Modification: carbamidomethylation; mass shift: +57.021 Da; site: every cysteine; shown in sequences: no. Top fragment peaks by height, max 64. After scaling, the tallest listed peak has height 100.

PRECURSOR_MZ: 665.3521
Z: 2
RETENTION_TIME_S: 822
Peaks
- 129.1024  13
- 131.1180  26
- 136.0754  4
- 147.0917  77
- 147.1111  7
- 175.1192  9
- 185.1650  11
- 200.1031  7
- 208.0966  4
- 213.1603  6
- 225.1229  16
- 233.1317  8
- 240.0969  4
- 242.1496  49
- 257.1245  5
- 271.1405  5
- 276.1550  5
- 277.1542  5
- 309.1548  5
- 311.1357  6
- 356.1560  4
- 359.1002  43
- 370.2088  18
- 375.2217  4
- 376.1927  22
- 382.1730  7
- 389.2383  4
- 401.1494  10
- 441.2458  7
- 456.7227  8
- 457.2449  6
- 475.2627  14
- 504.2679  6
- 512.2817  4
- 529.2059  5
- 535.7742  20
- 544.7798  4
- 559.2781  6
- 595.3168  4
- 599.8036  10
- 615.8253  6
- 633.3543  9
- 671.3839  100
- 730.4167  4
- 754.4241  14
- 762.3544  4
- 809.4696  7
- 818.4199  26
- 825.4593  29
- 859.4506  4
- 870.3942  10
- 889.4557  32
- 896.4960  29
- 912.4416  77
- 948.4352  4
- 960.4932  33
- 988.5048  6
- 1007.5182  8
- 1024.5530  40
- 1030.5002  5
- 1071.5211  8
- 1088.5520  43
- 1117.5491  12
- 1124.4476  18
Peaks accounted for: {"175.1192": "y1", "376.1927": "y3", "475.2627": "y4", "671.3839": "y6", "818.4199": "y7", "889.4557": "y8", "960.4932": "y9", "1088.5520": "y10", "544.7798": "y10(2+)", "242.1496": "b2", "370.2088": "b3", "441.2458": "b4", "512.2817": "b5", "754.4241": "y7-64", "825.4593": "y8-64", "896.4960": "y9-64", "1024.5530": "y10-64", "1071.5211": "y10-17", "535.7742": "y10-18(2+)", "599.8036": "y11-18(2+)", "225.1229": "b2-17", "595.3168": "b6-64", "633.3543": "precursor-64(2+)", "200.1031": "internal QA", "257.1245": "internal QQ", "271.1405": "internal QAA"}
Peptide matches: {"LQQAAM[Oxidation]PVVSNR": "very high"}
Modified residues: oxidation on M6
Monoisotopic mass: 1328.6871 Da
Matched intensity: 55%
Backbone bonds with an ion: 8 of 11
Order taken from the database: L1-Q2, P7-V8, S10-N11

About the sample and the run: The peptides result from digestion with trypsin. Precursors were fragmented using HCD.